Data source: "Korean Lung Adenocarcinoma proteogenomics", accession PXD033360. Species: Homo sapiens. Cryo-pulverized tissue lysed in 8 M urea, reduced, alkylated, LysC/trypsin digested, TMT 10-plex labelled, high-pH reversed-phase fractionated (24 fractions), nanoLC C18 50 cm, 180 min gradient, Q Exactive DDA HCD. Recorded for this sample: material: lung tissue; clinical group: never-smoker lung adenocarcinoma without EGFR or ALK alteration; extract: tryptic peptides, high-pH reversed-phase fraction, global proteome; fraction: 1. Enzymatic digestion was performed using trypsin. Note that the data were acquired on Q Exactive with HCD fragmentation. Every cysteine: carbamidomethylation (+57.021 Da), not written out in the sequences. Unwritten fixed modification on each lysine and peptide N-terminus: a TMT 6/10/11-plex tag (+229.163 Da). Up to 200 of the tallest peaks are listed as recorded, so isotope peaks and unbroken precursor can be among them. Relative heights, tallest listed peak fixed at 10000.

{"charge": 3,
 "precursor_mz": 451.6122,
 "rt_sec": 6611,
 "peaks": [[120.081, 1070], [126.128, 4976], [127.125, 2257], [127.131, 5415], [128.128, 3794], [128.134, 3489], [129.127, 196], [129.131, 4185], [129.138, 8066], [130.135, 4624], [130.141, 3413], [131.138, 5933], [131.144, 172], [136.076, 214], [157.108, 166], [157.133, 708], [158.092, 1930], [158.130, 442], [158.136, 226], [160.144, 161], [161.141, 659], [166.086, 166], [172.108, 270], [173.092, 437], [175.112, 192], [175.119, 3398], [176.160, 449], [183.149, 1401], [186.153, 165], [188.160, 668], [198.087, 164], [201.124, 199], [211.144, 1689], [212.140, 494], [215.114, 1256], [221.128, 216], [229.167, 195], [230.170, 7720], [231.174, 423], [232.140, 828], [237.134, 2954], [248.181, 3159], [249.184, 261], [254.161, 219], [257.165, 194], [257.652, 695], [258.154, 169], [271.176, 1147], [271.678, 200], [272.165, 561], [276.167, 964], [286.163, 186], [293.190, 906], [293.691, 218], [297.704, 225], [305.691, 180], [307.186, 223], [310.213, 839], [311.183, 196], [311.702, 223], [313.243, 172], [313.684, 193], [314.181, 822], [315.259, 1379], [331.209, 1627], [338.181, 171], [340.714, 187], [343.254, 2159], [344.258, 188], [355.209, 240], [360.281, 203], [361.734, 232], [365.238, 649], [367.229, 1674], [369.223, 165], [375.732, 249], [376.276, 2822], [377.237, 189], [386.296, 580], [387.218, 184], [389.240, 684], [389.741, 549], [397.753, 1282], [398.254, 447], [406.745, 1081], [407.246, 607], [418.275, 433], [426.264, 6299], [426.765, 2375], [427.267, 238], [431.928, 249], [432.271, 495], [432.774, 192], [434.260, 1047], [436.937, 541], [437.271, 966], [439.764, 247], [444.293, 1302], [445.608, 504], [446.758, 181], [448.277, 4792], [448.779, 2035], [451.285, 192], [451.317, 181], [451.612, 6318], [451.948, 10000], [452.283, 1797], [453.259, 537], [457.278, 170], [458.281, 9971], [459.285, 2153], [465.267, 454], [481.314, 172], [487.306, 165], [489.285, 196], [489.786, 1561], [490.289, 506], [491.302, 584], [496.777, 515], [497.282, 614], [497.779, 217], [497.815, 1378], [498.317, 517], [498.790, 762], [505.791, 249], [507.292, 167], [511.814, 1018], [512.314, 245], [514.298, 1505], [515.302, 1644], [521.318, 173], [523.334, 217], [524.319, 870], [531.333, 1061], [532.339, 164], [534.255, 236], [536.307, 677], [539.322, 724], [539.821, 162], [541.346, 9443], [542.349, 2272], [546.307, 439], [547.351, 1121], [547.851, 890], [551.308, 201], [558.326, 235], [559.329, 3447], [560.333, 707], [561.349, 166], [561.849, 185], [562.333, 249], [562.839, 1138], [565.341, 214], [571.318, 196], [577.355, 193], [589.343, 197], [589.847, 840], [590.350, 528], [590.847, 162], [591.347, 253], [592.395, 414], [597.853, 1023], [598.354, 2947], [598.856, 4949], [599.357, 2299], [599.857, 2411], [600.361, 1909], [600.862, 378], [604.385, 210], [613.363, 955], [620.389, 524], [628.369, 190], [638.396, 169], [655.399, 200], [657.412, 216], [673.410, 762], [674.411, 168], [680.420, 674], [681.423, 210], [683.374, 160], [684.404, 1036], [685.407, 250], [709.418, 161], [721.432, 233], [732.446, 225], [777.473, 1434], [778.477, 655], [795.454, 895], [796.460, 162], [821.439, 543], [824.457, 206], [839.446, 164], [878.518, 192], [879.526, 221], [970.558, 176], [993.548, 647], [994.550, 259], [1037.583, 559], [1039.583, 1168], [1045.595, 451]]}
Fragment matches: y1 +R at 175.119; y2 +G at 232.140; y3 +V at 331.209; y4 +L at 444.293; y5 +P at 541.346; y5^2 at 271.176; y7^2 +PR at 397.753; y8^2 +T at 448.277; y9^2 +D at 505.791; b1 +I at 343.254; b2 +D at 458.281; b3 +T at 559.329; b5^2 +PR at 406.745; b7^2 +PL at 511.814; b8^2 +V at 561.349; y1-H2O at 157.108; y1-NH3 at 158.092; y2-NH3 at 215.114; y3-NH3 at 314.181; y5-NH3 at 524.319; y6-NH3 at 680.420; y6-NH3^2 at 340.714; y7-NH3 at 777.473; y7-NH3^2 at 389.240; y8-NH3 at 878.518; y8-NH3^2 at 439.764; y9-NH3 at 993.548; y9-NH3^2 at 497.282; b5-NH3 at 795.454; b6-NH3^2 at 446.758; a1 at 315.259; a3 at 531.333; p-H2O^3 at 445.608; p^3 at 451.612; internal-PL-CO at 183.149; internal-PL at 211.144; internal-PR at 254.161; internal-PLV at 310.213; internal-TPR at 355.209; internal-PRPLVG at 620.389; cleaved tag at 230.170; reporter at 126.128; reporter at 127.125; reporter at 127.131; reporter at 128.128; reporter at 128.134; reporter at 129.127; reporter at 129.131; reporter at 129.138; reporter at 130.135; reporter at 130.141; reporter at 131.138; reporter at 131.144; cleaved tag 13C at 231.174; y5^2 13C at 271.678; b1 13C at 344.258; y7-NH3^2 13C at 389.741; y7^2 13C at 398.254; b5^2 13C at 407.246; y8^2 13C at 448.779; p^3 13C at 451.948; p^3 13C2 at 452.283; b2 13C at 459.285; y9-NH3^2 13C at 497.779; b7^2 13C at 512.314; a3 13C at 532.339; y5 13C at 542.349; b3 13C at 560.333; b8^2 13C at 561.849; y6-NH3 13C at 681.423; y7-NH3 13C at 778.477; b5-NH3 13C at 796.460; y9-NH3 13C at 994.550
Peptide call: IDTPRPLVGR (0.99)
Modified residues: only the fixed ones
Formula: C57[13C]4H106N17[15N]O16
Share of listed intensity explained: 63%
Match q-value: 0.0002
Protein match: Serine/threonine-protein kinase mTOR (MTOR, P42345)
Residues: 1946-1955
Neutral mass: 1351.815 Da
Order not shown by the fragments: P4-R5